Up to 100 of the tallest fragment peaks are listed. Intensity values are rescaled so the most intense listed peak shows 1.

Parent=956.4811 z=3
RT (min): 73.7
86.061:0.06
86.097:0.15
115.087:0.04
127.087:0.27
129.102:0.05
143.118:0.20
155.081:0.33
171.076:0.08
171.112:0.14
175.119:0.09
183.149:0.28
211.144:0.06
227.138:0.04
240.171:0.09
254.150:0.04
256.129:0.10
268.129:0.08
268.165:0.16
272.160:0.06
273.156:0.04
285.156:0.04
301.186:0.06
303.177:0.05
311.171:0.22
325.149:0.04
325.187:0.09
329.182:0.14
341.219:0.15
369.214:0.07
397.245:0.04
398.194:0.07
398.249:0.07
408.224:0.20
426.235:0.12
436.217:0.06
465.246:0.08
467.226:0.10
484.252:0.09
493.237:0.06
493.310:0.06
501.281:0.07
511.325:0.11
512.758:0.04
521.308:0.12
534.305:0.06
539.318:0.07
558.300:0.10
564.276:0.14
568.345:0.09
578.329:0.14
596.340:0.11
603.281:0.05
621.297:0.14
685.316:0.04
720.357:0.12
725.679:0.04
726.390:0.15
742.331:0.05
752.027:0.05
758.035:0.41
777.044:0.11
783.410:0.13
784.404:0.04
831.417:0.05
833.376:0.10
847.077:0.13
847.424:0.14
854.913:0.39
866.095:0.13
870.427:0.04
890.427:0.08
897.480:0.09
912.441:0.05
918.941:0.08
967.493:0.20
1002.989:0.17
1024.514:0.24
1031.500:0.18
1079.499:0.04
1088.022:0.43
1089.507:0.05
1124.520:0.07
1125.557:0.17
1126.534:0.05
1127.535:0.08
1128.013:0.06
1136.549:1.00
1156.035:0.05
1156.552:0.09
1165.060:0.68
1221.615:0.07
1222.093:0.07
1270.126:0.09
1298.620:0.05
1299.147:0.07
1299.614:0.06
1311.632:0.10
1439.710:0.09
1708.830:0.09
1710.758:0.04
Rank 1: GITGPIGPP(+15.99)GPAGAPGDKGETGPSGPAGPTGAR
Match confidence: about even
Competing matches: GLTGPIGPP(+15.99)GPAGAPGDKGETGPSGPAGPTGAR [about even]
Leucine and isoleucine cannot be told apart here.
Peak annotations, assuming the first: 1136.55 y26++, 1165.06 y27++, 1088.02 y25++, 854.91 y19++, 155.08 int GP, 183.15 int PI-CO, 127.09 int GP-CO, 1024.51 y12, 311.17 b4-H2O, 967.49 y11, 408.22 b5-H2O, 143.12 a2, 1031.50 y24++, 1002.99 y23++, 1125.56 y13, 268.17 int GPI, 726.39 y8, 86.10 L/I immonium, 578.33 b7-H2O, 171.11 b2, 329.18 b4, 783.41 y9, 866.10 y30+++, 521.31 b6-H2O, 720.36 y16++, 426.24 b5, 511.33 a6, 596.34 b7, 558.30 y6, 256.13 int TGP, 1311.63 y15, 467.23 int P(+15.99)GPAGA, 175.12 y1, 1270.13 y29++, 484.25 y11++, 568.35 a7, 1708.83 y19, 325.19 int GPIG, 1156.55 y27-NH3++, 1439.71 y16, 268.13 int GPP(+15.99), 1127.54 y26-H2O++, 171.08 int P(+15.99)G, 918.94 y21++, 890.43 y20++, 539.32 b6, 1221.62 y28++, 501.28 y5, 369.21 int ITGP, 493.24 int PP(+15.99)GPAG, 211.14 int PI, 272.16 b3, 436.22 int PP(+15.99)GPA, 301.19 a4, 303.18 y3, 1298.62 y30++, 512.76 y12++, 1079.50 y25-NH3++, 325.15 int GPP(+15.99)G, 254.15 b3-H2O

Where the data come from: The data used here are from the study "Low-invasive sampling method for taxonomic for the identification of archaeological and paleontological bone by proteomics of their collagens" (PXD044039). Proteolysis: trypsin. Analysis was carried out on Q Exactive Plus.